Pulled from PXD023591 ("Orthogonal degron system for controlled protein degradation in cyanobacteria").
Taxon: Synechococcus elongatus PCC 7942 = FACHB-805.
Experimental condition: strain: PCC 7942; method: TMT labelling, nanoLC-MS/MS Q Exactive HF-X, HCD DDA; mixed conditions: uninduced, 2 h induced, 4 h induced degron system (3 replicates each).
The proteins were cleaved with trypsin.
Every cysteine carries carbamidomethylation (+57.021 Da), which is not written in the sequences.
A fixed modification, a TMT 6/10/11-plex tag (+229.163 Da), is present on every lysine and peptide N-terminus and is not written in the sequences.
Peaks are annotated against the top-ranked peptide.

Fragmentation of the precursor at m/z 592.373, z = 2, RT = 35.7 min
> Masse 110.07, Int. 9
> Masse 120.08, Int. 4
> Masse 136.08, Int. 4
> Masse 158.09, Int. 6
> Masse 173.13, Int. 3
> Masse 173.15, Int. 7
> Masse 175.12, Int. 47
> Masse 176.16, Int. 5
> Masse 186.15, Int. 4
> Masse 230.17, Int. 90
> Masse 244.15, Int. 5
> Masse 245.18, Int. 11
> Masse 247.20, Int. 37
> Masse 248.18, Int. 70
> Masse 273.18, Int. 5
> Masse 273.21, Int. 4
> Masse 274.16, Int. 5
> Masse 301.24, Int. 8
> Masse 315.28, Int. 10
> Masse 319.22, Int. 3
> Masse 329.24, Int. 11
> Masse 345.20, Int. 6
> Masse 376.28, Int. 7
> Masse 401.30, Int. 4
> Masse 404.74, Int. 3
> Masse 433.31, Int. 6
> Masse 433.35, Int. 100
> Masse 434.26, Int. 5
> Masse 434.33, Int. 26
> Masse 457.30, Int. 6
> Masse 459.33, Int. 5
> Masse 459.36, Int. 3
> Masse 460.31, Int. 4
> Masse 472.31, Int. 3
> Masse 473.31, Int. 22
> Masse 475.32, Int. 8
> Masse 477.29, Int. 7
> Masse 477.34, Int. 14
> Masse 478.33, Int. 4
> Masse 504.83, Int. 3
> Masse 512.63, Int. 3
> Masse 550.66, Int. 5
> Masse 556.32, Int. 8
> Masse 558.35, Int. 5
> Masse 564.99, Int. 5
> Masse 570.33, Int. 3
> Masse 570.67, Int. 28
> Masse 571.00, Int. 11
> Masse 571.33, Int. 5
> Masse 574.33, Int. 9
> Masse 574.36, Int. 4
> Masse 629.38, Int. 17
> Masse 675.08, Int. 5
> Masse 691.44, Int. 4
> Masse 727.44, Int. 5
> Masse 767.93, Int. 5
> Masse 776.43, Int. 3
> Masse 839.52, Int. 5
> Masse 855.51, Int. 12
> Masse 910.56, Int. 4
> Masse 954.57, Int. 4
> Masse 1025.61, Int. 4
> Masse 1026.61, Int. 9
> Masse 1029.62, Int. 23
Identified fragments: {"175.12": "y1 +R", "727.44": "y7", "855.51": "y8 +Q", "329.24": "b1 +V", "457.30": "b2 +Q", "558.35": "b3 +T", "629.38": "b4 +A", "839.52": "b6 +PI", "910.56": "b7 +A", "158.09": "y1-NH3", "301.24": "a1", "230.17": "cleaved tag"}
Putative peptide: VQTAPIAVR, probability 0.99
Chemical formula: C50[13C]4H95N14[15N]O14; Calculated monoisotopic mass: 1182.7287 Da; Intensity explained: 28%; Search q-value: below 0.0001; From protein: Asparaginase (Synpcc7942_0166, Q31RX1); Species: Synechococcus elongatus; Neutral mass: 1182.731 Da